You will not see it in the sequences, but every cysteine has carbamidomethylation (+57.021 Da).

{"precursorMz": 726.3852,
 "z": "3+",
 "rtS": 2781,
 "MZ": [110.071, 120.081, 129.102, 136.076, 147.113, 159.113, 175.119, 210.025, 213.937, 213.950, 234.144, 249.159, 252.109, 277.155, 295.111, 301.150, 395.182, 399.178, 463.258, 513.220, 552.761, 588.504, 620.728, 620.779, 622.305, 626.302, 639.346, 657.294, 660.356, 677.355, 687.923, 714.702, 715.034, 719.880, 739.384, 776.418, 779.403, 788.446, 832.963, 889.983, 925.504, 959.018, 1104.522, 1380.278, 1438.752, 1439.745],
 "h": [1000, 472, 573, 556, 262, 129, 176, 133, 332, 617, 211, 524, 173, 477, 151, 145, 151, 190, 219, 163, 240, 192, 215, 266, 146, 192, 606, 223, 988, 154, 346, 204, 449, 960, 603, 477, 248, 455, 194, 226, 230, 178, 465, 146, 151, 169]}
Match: FNHNLLPSETVHKPELSSK
Conf.: 99%
Lower-ranked matches: none found
Chemical formula: C97H153N27O30; Calculated mass: 2176.1277 Da; Precursor mass error: +2.8 ppm; Share of listed intensity explained: 56%; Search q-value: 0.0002; Protein's organism: Mus musculus; Observed mass: 2176.134 Da; Order not shown by the fragments: P7-V11, P14-S17
Peak identities:
147.113 → y1+
234.144 → y2+
660.356 → y6+
788.446 → y7+
925.504 → y8+
463.258 → y8++
1438.752 → y13+
719.880 → y13++
776.418 → y14++
832.963 → y15++
889.983 → y16++
639.346 → y17+++
677.355 → y18+++
399.178 → b3+
513.220 → b4+
626.302 → b5+
739.384 → b6+
129.102 → y1-H2O+
252.109 → NH internal
110.071 → immonium H
120.081 → immonium F
1439.745 → y13+ isotope

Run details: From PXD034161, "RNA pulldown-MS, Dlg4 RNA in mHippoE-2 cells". The sample originates from Mus musculus. Protease: trypsin. Note that the instrument was Q Exactive HF.